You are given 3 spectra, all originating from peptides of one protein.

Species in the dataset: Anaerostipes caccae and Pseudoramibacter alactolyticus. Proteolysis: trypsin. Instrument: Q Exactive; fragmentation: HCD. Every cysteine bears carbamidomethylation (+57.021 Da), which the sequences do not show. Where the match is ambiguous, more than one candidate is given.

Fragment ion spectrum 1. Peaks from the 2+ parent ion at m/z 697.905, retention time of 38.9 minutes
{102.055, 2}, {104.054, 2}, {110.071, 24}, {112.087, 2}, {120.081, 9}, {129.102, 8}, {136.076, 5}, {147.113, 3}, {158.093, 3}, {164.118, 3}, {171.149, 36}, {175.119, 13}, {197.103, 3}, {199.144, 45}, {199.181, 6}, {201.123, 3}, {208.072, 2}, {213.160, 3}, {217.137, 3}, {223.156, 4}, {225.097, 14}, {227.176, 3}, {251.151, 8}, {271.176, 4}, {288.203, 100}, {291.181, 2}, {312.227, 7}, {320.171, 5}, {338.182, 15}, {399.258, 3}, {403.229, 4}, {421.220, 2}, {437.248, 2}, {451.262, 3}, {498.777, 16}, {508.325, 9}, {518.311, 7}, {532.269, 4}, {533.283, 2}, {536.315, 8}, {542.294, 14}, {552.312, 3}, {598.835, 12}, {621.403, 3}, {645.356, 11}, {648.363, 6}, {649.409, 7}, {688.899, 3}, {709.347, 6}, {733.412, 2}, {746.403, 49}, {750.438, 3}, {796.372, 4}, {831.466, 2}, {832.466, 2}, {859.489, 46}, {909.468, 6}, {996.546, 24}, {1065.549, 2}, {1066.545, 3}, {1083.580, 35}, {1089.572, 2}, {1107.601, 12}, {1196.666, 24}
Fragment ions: 175.119 [y1], 288.203 [y2], 403.229 [y3], 532.269 [y4], 645.356 [y5], 746.403 [y6], 859.489 [y7], 996.546 [y8], 498.777 [y8 2+], 1083.580 [y9], 542.294 [y9 2+], 1196.666 [y10], 598.835 [y10 2+], 648.363 [y11 2+], 199.144 [b2], 312.227 [b3], 399.258 [b4], 536.315 [b5], 649.409 [b6], 1107.601 [b10], 158.093 [y1-NH3], 271.176 [y2-NH3], 1066.545 [y9-NH3], 533.283 [y9-H2O 2+], 518.311 [b5-H2O], 171.149 [a2], 508.325 [a5], 621.403 [a6], 688.899 [precursor-H2O 2+], 197.103 [SH-CO internal], 201.123 [LS internal], 213.160 [VL internal], 223.156 [HL-CO internal], 225.097 [SH internal], 251.151 [HL internal], 320.171 [LSH-H2O internal], 338.182 [LSH internal], 437.248 [VLSH internal], 451.262 [LSHL internal], 102.055 [immonium E], 110.071 [immonium H], 112.087 [immonium R-NH3]
Call: VVLSHLTLEDLR
ID confidence: firm, 99%

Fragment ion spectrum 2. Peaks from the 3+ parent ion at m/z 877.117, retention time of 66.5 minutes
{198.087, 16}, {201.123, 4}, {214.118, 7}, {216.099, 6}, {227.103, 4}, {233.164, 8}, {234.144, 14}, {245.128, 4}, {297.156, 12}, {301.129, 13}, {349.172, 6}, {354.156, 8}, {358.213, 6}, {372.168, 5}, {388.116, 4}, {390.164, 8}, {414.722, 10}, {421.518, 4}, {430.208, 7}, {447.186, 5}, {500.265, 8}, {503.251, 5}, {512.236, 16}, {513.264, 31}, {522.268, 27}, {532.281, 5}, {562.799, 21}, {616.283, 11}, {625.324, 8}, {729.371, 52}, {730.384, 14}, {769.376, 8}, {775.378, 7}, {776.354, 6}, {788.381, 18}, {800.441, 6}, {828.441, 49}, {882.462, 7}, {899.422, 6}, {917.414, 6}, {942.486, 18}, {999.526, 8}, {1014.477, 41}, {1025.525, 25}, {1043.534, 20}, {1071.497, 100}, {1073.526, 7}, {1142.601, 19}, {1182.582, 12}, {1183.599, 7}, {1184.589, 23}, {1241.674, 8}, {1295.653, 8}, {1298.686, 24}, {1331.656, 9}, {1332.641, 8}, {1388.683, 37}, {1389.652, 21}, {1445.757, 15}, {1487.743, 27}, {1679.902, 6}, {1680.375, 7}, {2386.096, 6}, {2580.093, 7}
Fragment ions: 234.144 [y2], 349.172 [y3], 512.236 [y4], 625.324 [y5], 788.381 [y6], 917.414 [y7], 1014.477 [y8], 1071.497 [y9], 1184.589 [y10], 1331.656 [y11], 1388.683 [y12], 1487.743 [y13], 301.129 [b2], 372.168 [b3], 616.283 [b5], 729.371 [b6], 828.441 [b7], 414.722 [b7 2+], 942.486 [b8], 1043.534 [b9], 522.268 [b9 2+], 1142.601 [b10], 1241.674 [b11], 1298.686 [b12], 1445.757 [b13], 899.422 [y7-H2O], 354.156 [b3-H2O], 1025.525 [b9-H2O], 513.264 [b9-H2O 2+], 562.799 [b10-H2O 2+], 800.441 [a7], 198.087 [NT-H2O internal], 201.123 [TV internal], 214.118 [VN internal], 216.099 [NT internal], 227.103 [PE internal], 245.128 [PF internal], 358.213 [PFL internal], 390.164 [PEY internal], 447.186 [GPEY internal], 503.251 [PEYL internal]
Call: HYAPFLVNTVVGFIGPEYLYDSK
ID confidence: firm, 99%

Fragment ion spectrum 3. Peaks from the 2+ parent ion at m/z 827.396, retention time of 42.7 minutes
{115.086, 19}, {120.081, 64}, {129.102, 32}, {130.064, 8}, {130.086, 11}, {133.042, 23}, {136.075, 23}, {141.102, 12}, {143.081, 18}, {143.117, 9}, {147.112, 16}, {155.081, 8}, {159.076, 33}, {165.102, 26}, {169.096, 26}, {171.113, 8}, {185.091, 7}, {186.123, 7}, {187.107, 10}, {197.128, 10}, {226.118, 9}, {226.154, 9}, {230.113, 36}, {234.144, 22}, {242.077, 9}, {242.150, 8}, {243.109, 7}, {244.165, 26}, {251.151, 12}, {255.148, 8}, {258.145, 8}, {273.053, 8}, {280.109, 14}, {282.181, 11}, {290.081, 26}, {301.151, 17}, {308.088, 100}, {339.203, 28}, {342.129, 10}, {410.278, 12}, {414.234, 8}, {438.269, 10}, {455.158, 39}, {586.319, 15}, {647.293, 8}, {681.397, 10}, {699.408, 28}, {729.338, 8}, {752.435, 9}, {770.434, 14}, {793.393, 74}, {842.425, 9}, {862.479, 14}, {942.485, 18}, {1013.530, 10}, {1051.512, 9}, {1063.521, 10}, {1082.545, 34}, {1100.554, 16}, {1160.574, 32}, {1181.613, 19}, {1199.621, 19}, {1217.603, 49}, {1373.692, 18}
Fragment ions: 308.088 [y2], 455.158 [y3], 301.151 [b3], 414.234 [b4], 586.319 [b6], 699.408 [b7], 770.434 [b8], 942.485 [b10], 1013.530 [b11], 1100.554 [b12], 1199.621 [b13], 290.081 [y2-H2O], 681.397 [b7-H2O], 752.435 [b8-H2O], 1082.545 [b12-H2O], 1181.613 [b13-H2O], 242.150 [LAG internal], 258.145 [ASV internal], 120.081 [immonium F], 133.042 [immonium C(cam)]
Call: DGKLTALAGDASVFCE
ID confidence: firm, 99%

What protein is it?
Ethanolamine ammonia-lyase large subunit (eutB, E6MIA1, Pseudoramibacter alactolyticus).

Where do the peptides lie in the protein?
VVLSHLTLEDLR (49-60), HYAPFLVNTVVGFIGPEYLYDSK (318-340), DGKLTALAGDASVFCE (440-455).

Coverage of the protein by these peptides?
Covered: 51 of 455 residues = 11%.